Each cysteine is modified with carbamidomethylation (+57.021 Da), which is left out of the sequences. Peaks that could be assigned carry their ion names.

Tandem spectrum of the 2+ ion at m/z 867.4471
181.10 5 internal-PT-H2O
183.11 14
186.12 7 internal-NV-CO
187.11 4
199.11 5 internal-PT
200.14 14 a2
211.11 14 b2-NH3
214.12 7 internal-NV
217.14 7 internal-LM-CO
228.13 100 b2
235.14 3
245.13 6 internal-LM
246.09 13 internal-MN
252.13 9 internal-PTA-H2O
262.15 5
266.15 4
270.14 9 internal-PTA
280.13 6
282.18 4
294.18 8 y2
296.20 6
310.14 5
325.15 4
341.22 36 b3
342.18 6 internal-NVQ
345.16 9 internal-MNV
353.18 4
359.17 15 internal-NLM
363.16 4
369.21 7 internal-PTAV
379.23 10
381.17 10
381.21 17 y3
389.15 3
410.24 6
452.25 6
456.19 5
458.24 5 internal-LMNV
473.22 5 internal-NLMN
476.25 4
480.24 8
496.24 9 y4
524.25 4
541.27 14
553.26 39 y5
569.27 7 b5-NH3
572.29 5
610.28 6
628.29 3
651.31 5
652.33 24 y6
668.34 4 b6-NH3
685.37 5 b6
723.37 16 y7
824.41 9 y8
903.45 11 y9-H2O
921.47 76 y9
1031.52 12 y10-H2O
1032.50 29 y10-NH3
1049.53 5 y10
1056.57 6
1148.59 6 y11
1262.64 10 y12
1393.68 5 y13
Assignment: LNLMNVQPTAVGDSFK - firm
Mods: none
Mass error: -1.2 ppm
Cleavages seen: 13 of 15
Measured neutral mass: 1732.880 Da
Stretches of unproven order: L1-N2, F15-K16

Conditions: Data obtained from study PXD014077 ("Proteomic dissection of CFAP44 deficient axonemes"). Sample organism: Leishmania mexicana MHOM/GT/2001/U1103. Digestion protease: trypsin. The measurements used Q Exactive as the mass spectrometer and HCD for fragmentation.